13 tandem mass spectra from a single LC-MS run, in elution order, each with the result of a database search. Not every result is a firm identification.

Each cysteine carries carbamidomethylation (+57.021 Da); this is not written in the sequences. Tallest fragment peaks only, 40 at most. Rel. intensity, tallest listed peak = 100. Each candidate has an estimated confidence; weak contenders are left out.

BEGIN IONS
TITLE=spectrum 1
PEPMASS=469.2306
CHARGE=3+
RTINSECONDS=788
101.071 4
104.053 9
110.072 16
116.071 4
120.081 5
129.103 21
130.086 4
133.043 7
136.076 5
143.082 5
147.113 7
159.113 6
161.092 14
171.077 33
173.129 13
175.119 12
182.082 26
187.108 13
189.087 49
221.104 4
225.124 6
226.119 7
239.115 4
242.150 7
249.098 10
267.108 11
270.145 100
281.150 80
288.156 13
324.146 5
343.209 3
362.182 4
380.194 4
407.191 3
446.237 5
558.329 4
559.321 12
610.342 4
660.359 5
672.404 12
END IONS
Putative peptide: no reliable match

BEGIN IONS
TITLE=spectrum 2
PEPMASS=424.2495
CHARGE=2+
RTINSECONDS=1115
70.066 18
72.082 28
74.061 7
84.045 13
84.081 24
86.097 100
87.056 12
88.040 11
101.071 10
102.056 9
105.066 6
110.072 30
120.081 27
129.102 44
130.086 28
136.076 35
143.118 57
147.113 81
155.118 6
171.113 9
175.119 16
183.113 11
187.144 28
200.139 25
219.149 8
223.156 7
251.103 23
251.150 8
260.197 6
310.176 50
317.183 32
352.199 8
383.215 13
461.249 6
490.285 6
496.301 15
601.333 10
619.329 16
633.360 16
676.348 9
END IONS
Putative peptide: TIHIHAR
ID confidence: 55%
Explained peaks: 74.061 [a1] | 86.097 [L/I immonium] | 110.072 [H immonium] | 175.119 [y1] | 187.144 [a2] | 317.183 [y5^2] | 352.199 [b3] | 383.215 [y3] | 496.301 [y4] | 633.360 [y5]

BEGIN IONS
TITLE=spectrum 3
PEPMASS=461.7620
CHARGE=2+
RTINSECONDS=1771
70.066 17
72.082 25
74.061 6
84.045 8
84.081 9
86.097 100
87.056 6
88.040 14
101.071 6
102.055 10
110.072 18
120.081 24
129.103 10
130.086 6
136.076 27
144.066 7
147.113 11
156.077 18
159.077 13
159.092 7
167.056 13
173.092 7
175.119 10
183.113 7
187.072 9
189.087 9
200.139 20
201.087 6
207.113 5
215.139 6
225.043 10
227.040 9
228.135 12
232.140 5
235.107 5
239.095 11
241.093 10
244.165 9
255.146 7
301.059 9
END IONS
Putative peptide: NLNVGAVVH
ID confidence: 25%
Explained peaks: 72.082 [V immonium] | 86.097 [L/I immonium] | 87.056 [a1] | 110.072 [H immonium] | 156.077 [y1] | 200.139 [a2] | 228.135 [b2] | 255.146 [y2]

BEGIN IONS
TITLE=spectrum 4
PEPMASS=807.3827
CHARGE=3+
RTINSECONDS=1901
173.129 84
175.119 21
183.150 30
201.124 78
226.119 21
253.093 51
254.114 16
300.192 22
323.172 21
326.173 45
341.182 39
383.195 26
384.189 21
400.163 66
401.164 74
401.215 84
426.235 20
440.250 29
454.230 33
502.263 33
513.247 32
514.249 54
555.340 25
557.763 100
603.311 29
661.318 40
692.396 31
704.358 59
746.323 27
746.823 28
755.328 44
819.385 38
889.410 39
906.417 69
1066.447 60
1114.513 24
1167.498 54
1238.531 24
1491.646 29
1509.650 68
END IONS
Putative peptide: TVVSAPIDGAP[Oxidation]GTATCSDTTTPER
ID confidence: 70%
Explained peaks: 173.129 [a2] | 175.119 [y1] | 201.124 [b2] | 300.192 [b3] | 326.173 [internal PID] | 383.195 [internal PIDG] | 384.189 [y3-NH3] | 401.215 [y3] | 440.250 [b5-H2O] | 454.230 [internal PIDGA] | 502.263 [y4] | 603.311 [y5] | 704.358 [y6] | 746.323 [y14-H2O^2] | 746.823 [y14-NH3^2] | 755.328 [y14^2] | 819.385 [y7] | 906.417 [y8] | 1066.447 [y9] | 1167.498 [y10] | 1238.531 [y11] | 1491.646 [y14-H2O] | 1509.650 [y14]

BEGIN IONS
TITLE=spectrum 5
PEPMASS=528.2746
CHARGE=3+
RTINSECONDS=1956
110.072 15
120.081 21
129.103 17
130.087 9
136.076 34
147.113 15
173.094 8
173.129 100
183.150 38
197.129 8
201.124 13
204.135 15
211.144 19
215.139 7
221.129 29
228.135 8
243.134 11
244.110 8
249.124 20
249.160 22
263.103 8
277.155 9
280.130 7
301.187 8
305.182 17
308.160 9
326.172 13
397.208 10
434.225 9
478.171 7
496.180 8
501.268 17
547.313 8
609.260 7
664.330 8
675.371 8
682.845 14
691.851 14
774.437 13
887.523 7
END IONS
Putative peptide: SIENDHLVQIETGK
ID confidence: 99%
Explained peaks: 110.072 [H immonium] | 129.103 [y1-H2O] | 130.087 [y1-NH3] | 147.113 [y1] | 173.129 [a2] | 201.124 [b2] | 204.135 [y2] | 215.139 [internal IE-CO] | 228.135 [internal VQ] | 243.134 [internal IE] | 305.182 [y3] | 434.225 [y4] | 496.180 [internal ENDH] | 547.313 [y5] | 675.371 [y6] | 682.845 [y12-H2O^2] | 691.851 [y12^2] | 774.437 [y7] | 887.523 [y8]

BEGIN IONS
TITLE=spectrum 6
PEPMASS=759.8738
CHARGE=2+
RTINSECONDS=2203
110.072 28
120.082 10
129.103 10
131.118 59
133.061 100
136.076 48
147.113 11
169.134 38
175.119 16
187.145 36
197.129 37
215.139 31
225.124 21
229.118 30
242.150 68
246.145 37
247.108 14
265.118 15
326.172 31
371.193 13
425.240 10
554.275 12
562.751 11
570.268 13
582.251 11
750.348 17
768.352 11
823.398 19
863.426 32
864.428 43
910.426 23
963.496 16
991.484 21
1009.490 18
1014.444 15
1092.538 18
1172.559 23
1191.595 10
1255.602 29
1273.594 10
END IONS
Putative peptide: LQESEVHSVYTLN
ID confidence: 99%
Explained peaks: 110.072 [H immonium] | 133.061 [y1] | 136.076 [Y immonium] | 187.145 [internal TL-CO] | 197.129 [internal TL-H2O] | 215.139 [internal TL] | 225.124 [b2-NH3] | 229.118 [y2-NH3] | 242.150 [b2] | 246.145 [y2] | 247.108 [internal YT-H2O] | 265.118 [internal YT] | 371.193 [b3] | 823.398 [b7] | 910.426 [b8] | 991.484 [b9-H2O] | 1009.490 [b9] | 1172.559 [b10] | 1255.602 [b11-H2O]

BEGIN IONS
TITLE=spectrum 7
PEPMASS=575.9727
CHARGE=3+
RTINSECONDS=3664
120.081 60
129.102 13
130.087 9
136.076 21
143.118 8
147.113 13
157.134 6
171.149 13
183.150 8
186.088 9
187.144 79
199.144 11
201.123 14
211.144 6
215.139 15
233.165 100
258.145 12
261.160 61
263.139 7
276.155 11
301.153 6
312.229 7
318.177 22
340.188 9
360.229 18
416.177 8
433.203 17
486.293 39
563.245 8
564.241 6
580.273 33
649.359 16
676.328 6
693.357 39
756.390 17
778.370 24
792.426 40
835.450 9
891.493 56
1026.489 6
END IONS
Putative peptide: TLANAGLDLSVYPLEK plus a sodium ion in place of a proton (+21.982 Da), site not determined
ID confidence: 40%
Explained peaks: 129.102 [y1-H2O] | 130.087 [y1-NH3] | 136.076 [Y immonium] | 147.113 [y1] | 187.144 [a2] | 215.139 [b2] | 258.145 [y2-H2O] | 276.155 [y2] | 340.188 [internal PLE] | 486.293 [y4] | 649.359 [y5] | 756.390 [y14^2] | 778.370 [b8] | 835.450 [y7]

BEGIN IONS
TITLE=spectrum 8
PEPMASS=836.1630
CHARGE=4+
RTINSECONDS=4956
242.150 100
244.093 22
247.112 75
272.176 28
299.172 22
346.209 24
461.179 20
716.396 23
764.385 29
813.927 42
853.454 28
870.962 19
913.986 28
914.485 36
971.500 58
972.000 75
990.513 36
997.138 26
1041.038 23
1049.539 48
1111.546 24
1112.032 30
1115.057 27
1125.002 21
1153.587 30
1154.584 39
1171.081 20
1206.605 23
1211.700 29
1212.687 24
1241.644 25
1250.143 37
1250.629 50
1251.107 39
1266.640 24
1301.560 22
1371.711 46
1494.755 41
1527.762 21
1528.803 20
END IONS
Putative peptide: GLAIGN[Deamidated]GCVSANEGVDSLVNFLYHHGVVDQAK
ID confidence: 85%
Explained peaks: 242.150 [b3] | 244.093 [internal NE] | 346.209 [y3] | 716.396 [y7] | 764.385 [y13^2] | 813.927 [y14^2] | 853.454 [y8] | 913.986 [y16^2] | 914.485 [y16^2 M+1] | 971.500 [y17^2] | 972.000 [y17^2 M+1] | 990.513 [y9] | 1041.038 [y19-NH3^2] | 1049.539 [y19^2] | 1153.587 [y10] | 1154.584 [y10 M+1] | 1171.081 [y21^2] | 1206.605 [y22^2] | 1266.640 [y11] | 1301.560 [b14] | 1527.762 [y13]

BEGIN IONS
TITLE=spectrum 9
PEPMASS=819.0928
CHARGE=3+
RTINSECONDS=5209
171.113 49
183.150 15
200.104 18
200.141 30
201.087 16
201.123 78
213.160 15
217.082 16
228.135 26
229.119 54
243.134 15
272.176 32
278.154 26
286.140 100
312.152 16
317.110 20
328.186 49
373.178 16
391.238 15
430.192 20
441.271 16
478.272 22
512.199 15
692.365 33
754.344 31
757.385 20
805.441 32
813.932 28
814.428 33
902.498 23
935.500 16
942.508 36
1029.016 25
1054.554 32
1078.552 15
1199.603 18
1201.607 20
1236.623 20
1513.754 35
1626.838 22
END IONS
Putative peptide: GIDLSDNILSEVQQHIDVSLMK at M+1
ID confidence: 75%
Could also be: GIDLSDN[Deamidated]ILSEVQQHIDVSLMK 15%
Explained peaks (best match): 171.113 [b2] | 278.154 [y2] | 286.140 [b3] | 317.110 [internal SDN] | 328.186 [internal IDV] | 391.238 [y3] | 430.192 [internal LSDN] | 478.272 [y4] | 692.365 [y6] | 757.385 [y13^2] | 805.441 [y7] | 813.932 [y14^2] | 814.428 [y14^2 M+1] | 942.508 [y8] | 1513.754 [y13] | 1626.838 [y14]

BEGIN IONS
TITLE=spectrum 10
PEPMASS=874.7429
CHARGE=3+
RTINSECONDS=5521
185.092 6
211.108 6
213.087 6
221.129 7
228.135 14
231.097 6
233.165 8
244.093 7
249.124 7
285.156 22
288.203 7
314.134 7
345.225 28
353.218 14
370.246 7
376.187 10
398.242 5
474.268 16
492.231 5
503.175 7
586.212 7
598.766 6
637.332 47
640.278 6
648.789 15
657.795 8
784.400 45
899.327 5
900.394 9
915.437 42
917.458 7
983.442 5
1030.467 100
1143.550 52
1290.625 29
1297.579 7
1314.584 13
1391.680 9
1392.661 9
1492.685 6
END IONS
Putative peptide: LNGLN[Deamidated]GSNETETTFIDMFYEGLR
ID confidence: 60%
Could also be: LNGLNGSN[Deamidated]ETETTFIDMFYEGLR 30%
Explained peaks (best match): 211.108 [b2-NH3] | 213.087 [internal ET-H2O] | 221.129 [internal TF-CO] | 228.135 [b2] | 231.097 [internal ET] | 244.093 [internal NE] | 249.124 [internal TF] | 285.156 [b3] | 288.203 [y2] | 345.225 [y3] | 370.246 [a4] | 376.187 [internal FID] | 398.242 [b4] | 474.268 [y4] | 637.332 [y5] | 784.400 [y6] | 900.394 [b9] | 915.437 [y7] | 983.442 [y16^2] | 1030.467 [y8] | 1143.550 [y9] | 1290.625 [y10] | 1314.584 [b13-H2O] | 1391.680 [y11]

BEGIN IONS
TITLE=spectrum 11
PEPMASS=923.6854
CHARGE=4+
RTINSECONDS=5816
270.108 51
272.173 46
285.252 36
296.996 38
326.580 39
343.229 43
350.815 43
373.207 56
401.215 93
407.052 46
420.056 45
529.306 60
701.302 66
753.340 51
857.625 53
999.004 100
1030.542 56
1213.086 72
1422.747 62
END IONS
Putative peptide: MPGISAEESGETQTFETEDDILDFLEYLKPER at M+2
ID confidence: 60%
Explained peaks: 401.215 [y3] | 529.306 [y4] | 1030.542 [y8-NH3] | 1422.747 [y11]

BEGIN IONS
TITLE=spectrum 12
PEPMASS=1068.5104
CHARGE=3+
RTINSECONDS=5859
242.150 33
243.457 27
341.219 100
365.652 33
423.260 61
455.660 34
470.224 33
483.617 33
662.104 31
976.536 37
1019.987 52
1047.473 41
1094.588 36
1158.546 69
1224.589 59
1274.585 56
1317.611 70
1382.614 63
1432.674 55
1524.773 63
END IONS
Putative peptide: QLVVMGEMNYGENTIHININ[Deamidated]GQQSQEQK
ID confidence: 65%
Could also be: QLVVMGEMNYGENTIHININGQ[Deamidated]QSQEQK 5%
Explained peaks (best match): 242.150 [b2] | 341.219 [b3] | 423.260 [b4-NH3] | 1019.987 [y18^2] | 1047.473 [y9] | 1158.546 [y20^2] | 1274.585 [y11] | 1382.614 [y24^2]

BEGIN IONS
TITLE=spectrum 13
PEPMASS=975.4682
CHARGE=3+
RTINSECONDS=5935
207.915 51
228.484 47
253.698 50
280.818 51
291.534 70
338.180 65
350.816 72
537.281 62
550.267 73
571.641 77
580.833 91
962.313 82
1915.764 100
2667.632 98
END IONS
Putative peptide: VLCSLFALNNADFSALFNDFNPDYR at M+1
ID confidence: 50%
Explained peaks: 338.180 [y2] | 550.267 [y4]

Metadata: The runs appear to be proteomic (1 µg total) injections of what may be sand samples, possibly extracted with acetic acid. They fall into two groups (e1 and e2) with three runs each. Peptides were generated by digestion with trypsin. Fragmentation = HCD.